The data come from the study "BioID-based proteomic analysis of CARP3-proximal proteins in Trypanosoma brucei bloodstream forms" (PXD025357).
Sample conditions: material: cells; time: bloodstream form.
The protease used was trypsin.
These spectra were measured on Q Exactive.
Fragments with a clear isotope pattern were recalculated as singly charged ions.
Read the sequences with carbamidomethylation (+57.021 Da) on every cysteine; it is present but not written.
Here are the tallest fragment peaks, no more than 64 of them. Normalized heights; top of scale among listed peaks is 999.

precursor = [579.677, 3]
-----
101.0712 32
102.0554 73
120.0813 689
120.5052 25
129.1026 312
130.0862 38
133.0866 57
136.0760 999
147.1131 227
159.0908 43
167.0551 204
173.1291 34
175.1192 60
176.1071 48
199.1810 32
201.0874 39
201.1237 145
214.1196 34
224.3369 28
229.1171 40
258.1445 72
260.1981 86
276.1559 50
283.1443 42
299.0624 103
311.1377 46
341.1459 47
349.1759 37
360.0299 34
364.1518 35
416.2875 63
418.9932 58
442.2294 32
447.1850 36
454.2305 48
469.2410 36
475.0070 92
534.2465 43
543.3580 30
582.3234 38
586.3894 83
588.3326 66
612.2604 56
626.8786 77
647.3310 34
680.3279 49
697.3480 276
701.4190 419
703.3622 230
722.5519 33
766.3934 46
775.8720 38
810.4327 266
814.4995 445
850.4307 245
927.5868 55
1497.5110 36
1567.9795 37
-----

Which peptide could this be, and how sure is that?
DLKPENLLLDAVGVLK (99%)

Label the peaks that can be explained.
814.4995 y8, 701.4190 y7, 129.1026 y1-H2O, 697.3480 b6, 810.4327 b7, 147.1131 y1, 201.1237 a2, 260.1981 y2, 586.3894 y6, 102.0554 imm(E), 416.2875 y4, 927.5868 y9, 680.3279 b6-NH3, 454.2305 PENL internal, 341.1459 PEN internal, 229.1171 b2, 130.0862 y1-NH3, 349.1759 b6(2+), 469.2410 KPEN internal